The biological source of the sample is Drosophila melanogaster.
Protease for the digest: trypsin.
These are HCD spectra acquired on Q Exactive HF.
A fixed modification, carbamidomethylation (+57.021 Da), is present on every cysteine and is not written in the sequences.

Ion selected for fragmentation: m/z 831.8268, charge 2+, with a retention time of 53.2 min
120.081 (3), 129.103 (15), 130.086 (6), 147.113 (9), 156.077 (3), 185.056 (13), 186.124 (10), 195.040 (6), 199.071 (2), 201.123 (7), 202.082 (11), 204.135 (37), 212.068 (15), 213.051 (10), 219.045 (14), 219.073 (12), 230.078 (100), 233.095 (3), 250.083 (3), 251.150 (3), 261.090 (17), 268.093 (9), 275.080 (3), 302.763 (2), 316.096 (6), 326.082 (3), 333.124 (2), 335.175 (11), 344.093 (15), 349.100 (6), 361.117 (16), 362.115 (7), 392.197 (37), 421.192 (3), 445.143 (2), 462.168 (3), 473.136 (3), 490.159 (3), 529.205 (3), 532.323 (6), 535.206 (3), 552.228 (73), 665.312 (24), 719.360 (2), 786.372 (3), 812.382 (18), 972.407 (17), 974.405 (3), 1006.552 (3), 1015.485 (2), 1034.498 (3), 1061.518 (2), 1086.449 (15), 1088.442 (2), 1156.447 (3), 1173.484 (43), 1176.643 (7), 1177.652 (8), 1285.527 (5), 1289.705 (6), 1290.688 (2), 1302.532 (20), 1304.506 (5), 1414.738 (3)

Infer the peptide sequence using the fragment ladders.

Converting the precursor at m/z 831.8268 (2+) to neutral mass gives 1661.639 Da.

y series, reading in from the C-terminus, initial value water plus a proton (19.018):
y1 147.113: +128.095 = K
y2 204.135: +57.022 = G
y3 335.175: +131.040 = M
y4 392.197: +57.022 = G
y5 552.228: +160.031 = C(+57.02)
y6 665.312: +113.084 = L/I
y7 812.382: +147.070 = F
y8 972.407: +160.025 = C(+57.02)
y9 1086.449: +114.042 = N
y10 1173.484: +87.035 = S
y11 1302.532: +129.048 = E
The gap from the last y ion to the whole peptide (MH+) is 360.11, which corresponds to a gap (residues unknown)

b series | from N-terminus | start H+ (1.007):
b2 230.078: +229.071 = a mass that would fit D + N
b3 361.117: +131.039 = M
b4 490.159: +129.042 = E

That gives [229.071]MESNCFLCGMGK; these steps do not settle the rest. Each L may be isoleucine.

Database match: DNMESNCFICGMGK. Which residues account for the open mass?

229.071 = DN (calculated 229.070)
The peptide's calculated mass is 1661.631 Da.

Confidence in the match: 99%
Assignments: y1 = 147.113 | y2 = 204.135 | y3 = 335.175 | y4 = 392.197 | y5 = 552.228 | y6 = 665.312 | y7 = 812.382 | y8 = 972.407 | y9 = 1086.449 | y10 = 1173.484 | y11 = 1302.532 | b2 = 230.078 | b3 = 361.117 | b4 = 490.159 | y1-18 = 129.103 | y1-17 = 130.086 | y2-18 = 186.124 | y5-17 = 535.206 | b2-18 = 212.068 | b2-17 = 213.051 | b3-17 = 344.093 | b4-17 = 473.136 | a2 = 202.082 | a3 = 333.124 | a4 = 462.168 | int. ME-28 = 233.095 | int. ME = 261.090 | int. NC = 275.080 | int. CGM = 349.100 | int. SNC = 362.115 | int. CFI = 421.192 | immonium F = 120.081